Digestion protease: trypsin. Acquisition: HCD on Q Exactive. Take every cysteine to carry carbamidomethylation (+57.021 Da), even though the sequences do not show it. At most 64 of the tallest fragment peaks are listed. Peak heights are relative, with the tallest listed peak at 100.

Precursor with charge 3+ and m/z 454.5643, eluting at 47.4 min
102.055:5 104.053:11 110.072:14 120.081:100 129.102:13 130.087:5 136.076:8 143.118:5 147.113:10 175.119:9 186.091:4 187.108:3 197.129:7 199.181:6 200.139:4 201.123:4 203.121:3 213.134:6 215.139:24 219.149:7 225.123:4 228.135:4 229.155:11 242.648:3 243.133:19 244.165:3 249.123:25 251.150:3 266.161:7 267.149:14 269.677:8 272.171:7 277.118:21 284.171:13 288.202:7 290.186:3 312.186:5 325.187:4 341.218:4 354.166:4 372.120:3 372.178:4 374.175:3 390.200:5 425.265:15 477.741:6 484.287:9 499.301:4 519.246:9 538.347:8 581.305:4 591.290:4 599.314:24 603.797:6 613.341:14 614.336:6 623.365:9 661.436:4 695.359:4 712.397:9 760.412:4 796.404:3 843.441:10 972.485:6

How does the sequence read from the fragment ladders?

The 3+ precursor at m/z 454.5643 corresponds to a neutral mass of 1360.671 Da.

The y-ion series, read from the C-terminus, with a start of 19.018 (water plus a proton):
y1 147.113: +128.095 = K
y2 284.171: +137.058 = H
y4 484.287: +200.116 = a gap that could be L/I + S, or T + V
y5 599.314: +115.027 = D
y6 712.397: +113.083 = L/I
y7 843.441: +131.044 = M
y8 972.485: +129.044 = E
Interval from the last y ion to the full peptide (MH+): 389.19 = an unread stretch

b series, N-terminal residue first, counted from a proton (1.007):
b2 277.118: +276.111 = a gap that could be E + F
b3 390.200: +113.082 = L/I
b4 519.246: +129.046 = E

So far the sequence reads <gap 276.111>LEMLD<gap 200.116>HK, with masses in place of the unread parts. Leu and Ile weigh the same, so both are written L.

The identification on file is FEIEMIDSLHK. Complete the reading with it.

276.111 Da is FE, whose residues add up to 276.111.
200.116 Da is SL, whose residues add up to 200.116.
Calculated mass 1360.670 Da; observed 1360.671 Da.

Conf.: very high
What each peak is: 102.055 [E immonium] | 104.053 [M immonium] | 110.072 [H immonium] | 120.081 [F immonium] | 129.102 [y1-H2O] | 130.087 [y1-NH3] | 147.113 [y1] | 201.123 [internal-SL] | 215.139 [internal-EI-CO] | 225.123 [internal-EI-H2O] | 242.648 [y4 2+] | 243.133 [internal-EI] | 249.123 [a2] | 251.150 [internal-LH] | 266.161 [y2-H2O] | 267.149 [y2-NH3] | 277.118 [b2] | 284.171 [y2] | 354.166 [internal-EIE-H2O] | 372.178 [internal-EIE] | 374.175 [internal-IEM] | 390.200 [b3] | 477.741 [y8-H2O 2+] | 484.287 [y4] | 519.246 [b4] | 581.305 [y5-H2O] | 599.314 [y5] | 712.397 [y6] | 843.441 [y7] | 972.485 [y8]